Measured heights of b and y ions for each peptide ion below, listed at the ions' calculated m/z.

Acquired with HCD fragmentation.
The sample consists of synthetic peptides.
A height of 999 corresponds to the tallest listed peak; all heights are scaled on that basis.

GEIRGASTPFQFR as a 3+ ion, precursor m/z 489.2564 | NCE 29
175.119 50 y1
187.071 48 b2
225.627 6 y3++
292.661 17 b6++
299.161 11 y4++
322.187 100 y2
336.177 10 b7++
347.687 999 y5++
386.701 11 b8++
398.211 29 y6++
435.227 21 b9++
450.246 360 y3
456.257 29 b4
477.246 218 y8++
513.278 14 b5
583.807 12 y10++
584.315 173 b6
597.314 476 y4
640.349 106 y11++
671.347 188 b7
694.367 898 y5
772.395 380 b8
795.415 16 y6
882.447 8 y7
1016.516 9 b10

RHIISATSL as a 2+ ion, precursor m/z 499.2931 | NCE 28
132.102 320 y1
219.134 999 y2
260.671 54 b4++
294.167 78 b2
304.187 170 b5++
320.182 156 y3
339.706 243 b6++
390.230 257 b7++
391.219 21 y4
407.251 230 b3
433.746 100 b8++
478.251 40 y5
520.335 498 b4
591.335 20 y6
607.367 180 b5
678.405 558 b6
704.419 2 y7
779.452 550 b7
866.484 230 b8

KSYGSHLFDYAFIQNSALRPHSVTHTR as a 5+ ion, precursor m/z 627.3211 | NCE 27
175.119 40 y1
207.116 43 y3++
216.134 23 b2
257.640 13 y4++
276.167 18 y2
330.659 99 b6++
350.690 51 y6++
387.201 99 b7++
413.226 22 y3
454.585 39 y12+++
460.735 58 b8++
467.746 13 y8++
492.599 66 y13+++
510.586 13 b13+++
518.248 141 b9++
535.285 122 y14+++
545.797 61 y9++
553.272 19 b14+++
572.980 75 y15+++
591.286 59 b15+++
599.780 203 b10++
602.339 186 y10++
613.342 56 y5
620.297 94 b16+++
622.003 140 y16+++
635.299 830 b11++
637.857 371 y11++
645.682 58 y17+++
660.310 132 b6
681.373 433 y12++
700.036 42 y18+++
708.833 706 b12++
738.395 999 y13++
765.375 152 b13++
773.394 45 b7
787.401 90 y20+++
802.424 551 y14++
829.404 47 b14++
858.966 87 y15++
932.500 64 y16++
1269.590 39 b11
1416.658 23 b12

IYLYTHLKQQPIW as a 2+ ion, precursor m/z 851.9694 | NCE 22
205.097 13 y1
277.155 134 b2
318.181 16 y2
390.239 105 b3
415.234 438 y3
525.298 35 y8++
543.293 58 y4
553.302 30 b4
644.856 39 b10++
654.350 33 b5
657.354 76 y10++
671.351 36 y5
693.382 86 b11++
713.896 113 y11++
749.924 999 b12++
791.409 72 b6
795.427 16 y12++
799.446 130 y6
904.493 121 b7
912.530 93 y7
1032.588 53 b8
1049.589 83 y8
1150.637 84 y9
1160.646 37 b9
1288.705 310 b10
1313.700 36 y10

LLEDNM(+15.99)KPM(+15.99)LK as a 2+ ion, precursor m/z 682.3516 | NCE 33
147.113 268 y1
227.175 999 b2
260.197 149 y2
356.218 147 b3
407.232 77 y3
447.233 121 y7++
471.245 80 b4
504.285 927 y4
504.746 194 y8++
569.268 703 y9++
585.288 63 b5
625.810 486 y10++
632.380 227 y5
732.323 66 b6
779.415 137 y6
860.418 84 b7
893.458 202 y7
1008.485 355 y8
1137.528 535 y9

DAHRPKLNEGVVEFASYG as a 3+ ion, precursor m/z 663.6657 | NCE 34
187.071 107 b2
239.103 991 y2
324.130 197 b3
326.135 114 y3
397.172 18 y4
409.735 18 b7++
466.757 32 b8++
480.231 490 b4
531.278 98 b9++
559.789 204 b10++
609.323 724 b11++
658.857 507 b12++
705.379 41 b6
723.378 999 b13++
796.913 303 b14++
818.463 72 b7
832.431 168 b15++
833.433 44 y15++
875.947 104 b16++
932.506 33 b8
1061.549 31 b9
1118.570 25 b10
1217.639 42 b11
1316.707 21 b12

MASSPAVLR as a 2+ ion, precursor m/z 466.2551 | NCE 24
175.119 39 y1
203.085 495 b2
278.184 154 y5++
288.203 31 y2
290.117 78 b3
321.700 24 y6++
365.216 6 y7++
377.149 37 b4
387.271 14 y3
458.309 40 y4
555.361 566 y5
642.393 193 y6
729.425 999 y7
800.462 404 y8

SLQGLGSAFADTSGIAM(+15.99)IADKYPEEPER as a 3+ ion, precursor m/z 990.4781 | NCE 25
175.119 84 y1
201.123 212 b2
329.182 140 b3
386.203 375 b4
401.214 189 y3
499.287 137 b5
530.257 101 y4
556.309 63 b6
617.291 41 y10++
643.341 62 b7
714.378 82 b8
747.351 34 y12++
756.352 406 y6
782.869 40 y13++
861.446 63 b9
867.922 72 y15++
911.438 59 y16++
919.416 146 y7
961.962 164 y17++
1019.475 201 y18++
1047.510 197 y8
1054.994 370 y19++
1128.528 455 y20++
1162.537 93 y9
1164.047 269 y21++
1207.563 301 y22++
1233.575 97 y10
1235.590 50 b13
1236.073 999 y23++
1292.612 120 b14
1292.615 120 y24++
1321.126 400 y25++
1385.155 42 y26++

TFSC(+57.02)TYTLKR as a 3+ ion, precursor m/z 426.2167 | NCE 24
175.119 40 y1
208.653 2 y3++
249.123 97 b2
259.176 7 y4++
303.214 28 y2
336.155 7 b3
340.708 11 y5++
391.232 41 y6++
416.298 40 y3
471.247 129 y7++
496.186 2 b4
514.763 999 y8++
517.346 102 y4
588.298 175 y9++
597.234 3 b5
680.409 106 y5
781.457 203 y6
941.487 17 y7
1028.519 4 y8

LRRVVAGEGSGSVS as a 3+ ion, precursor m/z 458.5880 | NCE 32
106.050 285 y1
205.118 42 y2
270.192 3 b2
348.237 4 b6++
376.748 10 b7++
441.269 69 b8++
469.780 84 b9++
513.296 84 b10++
541.807 331 b11++
552.786 5 y12++
585.323 999 b12++
634.857 97 b13++
1169.639 8 b12

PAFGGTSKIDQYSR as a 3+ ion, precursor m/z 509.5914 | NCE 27
169.097 383 b2
175.119 82 y1
316.166 59 b3
373.187 13 b4
391.196 31 y6++
425.214 18 y3
430.237 35 b9++
455.243 34 y7++
487.751 68 b10++
498.759 29 y8++
549.283 37 y9++
553.273 129 y4
577.794 96 y10++
606.304 466 y11++
618.288 20 b7
633.312 23 b12++
668.300 167 y5
679.839 999 y12++
715.357 471 y13++
746.383 23 b8
781.384 103 y6
909.479 21 y7

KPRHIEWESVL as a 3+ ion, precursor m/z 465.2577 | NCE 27
132.102 641 y1
231.170 48 y2
381.224 21 b6++
474.264 119 b7++
519.315 12 b4
538.785 332 b8++
582.301 999 b9++
631.836 487 b10++
761.442 62 b6
947.521 24 b7
1076.564 13 b8
1163.596 21 b9

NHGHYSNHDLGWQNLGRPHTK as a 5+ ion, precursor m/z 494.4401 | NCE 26
147.113 126 y1
223.598 117 b4++
248.160 133 y2
252.109 184 b2
309.131 44 b3
316.467 90 b8+++
348.201 107 y6++
348.646 24 b6++
350.865 34 y9+++
354.809 679 b9+++
392.504 205 b10+++
404.743 167 y7++
405.668 26 b7++
411.511 143 b11+++
412.891 37 y10+++
446.189 215 b4
461.764 507 y8++
469.593 43 y12+++
473.538 104 b12+++
474.197 150 b8++
482.272 70 y4
516.224 50 b13+++
525.794 473 y9++
531.710 659 b9++
553.622 26 y14+++
554.238 27 b14+++
588.253 119 b10++
591.636 27 y15+++
616.763 454 b11++
618.833 189 y10++
620.647 144 y16+++
647.344 999 y11++
675.001 158 y17+++
695.395 191 y6
703.886 268 y12++
709.803 130 b12++
761.400 87 y13++
773.832 31 b13++
808.479 24 y7
810.328 48 b7
830.854 41 b14++
922.522 64 y8